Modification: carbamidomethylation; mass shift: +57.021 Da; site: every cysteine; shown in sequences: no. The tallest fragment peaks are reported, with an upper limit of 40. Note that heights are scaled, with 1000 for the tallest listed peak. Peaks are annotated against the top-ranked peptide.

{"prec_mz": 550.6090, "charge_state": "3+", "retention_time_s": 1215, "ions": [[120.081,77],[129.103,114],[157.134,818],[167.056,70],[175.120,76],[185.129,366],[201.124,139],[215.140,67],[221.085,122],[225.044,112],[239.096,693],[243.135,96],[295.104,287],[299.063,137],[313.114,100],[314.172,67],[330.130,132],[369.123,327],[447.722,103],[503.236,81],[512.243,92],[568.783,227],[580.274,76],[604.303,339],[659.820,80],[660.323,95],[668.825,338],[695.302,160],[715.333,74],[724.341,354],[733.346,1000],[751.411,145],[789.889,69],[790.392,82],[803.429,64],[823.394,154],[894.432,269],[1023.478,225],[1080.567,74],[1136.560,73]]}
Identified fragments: 175.120 y(1); 580.274 y(4); 695.302 y(5); 823.394 y(6); 894.432 y(7); 447.722 y(7) 2+; 1023.478 y(8); 512.243 y(8) 2+; 1136.560 y(9); 568.783 y(9) 2+; 604.303 y(10) 2+; 668.825 y(11) 2+; 733.346 y(12) 2+; 789.889 y(13) 2+; 185.129 b(2); 314.172 b(3); 503.236 y(8)-H2O 2+; 659.820 y(11)-H2O 2+; 724.341 y(12)-H2O 2+; 157.134 a(2); 215.140 int. LE-CO; 243.135 int. LE; 330.130 int. EEA; 120.081 immonium F; 660.323 y(11)-H2O 2+ isotope; 790.392 y(13) 2+ isotope
Likeliest peptide: ALEEALEAKDEFER, 99%
Modifications: none
Elemental formula: C71H112N18O27
Precursor mass error: +6.5 ppm
Intensity explained: 69%
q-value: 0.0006
Neutral mass: 1648.805 Da

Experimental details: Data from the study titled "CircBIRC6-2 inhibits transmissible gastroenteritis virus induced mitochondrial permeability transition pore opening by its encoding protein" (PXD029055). The sample derives from Sus scrofa domesticus. Recorded for this sample: strain: IPEC-J2; material: cells; genotype: overexpression of Flag-BIRC6-236aa; treatment: TGEV infection; dose: 1 MOI; time: 12 h after infection; extract: anti-Flag immunoprecipitate. The peptides come from proteins digested with trypsin. Recorded with HCD fragmentation (instrument: Orbitrap Fusion Lumos).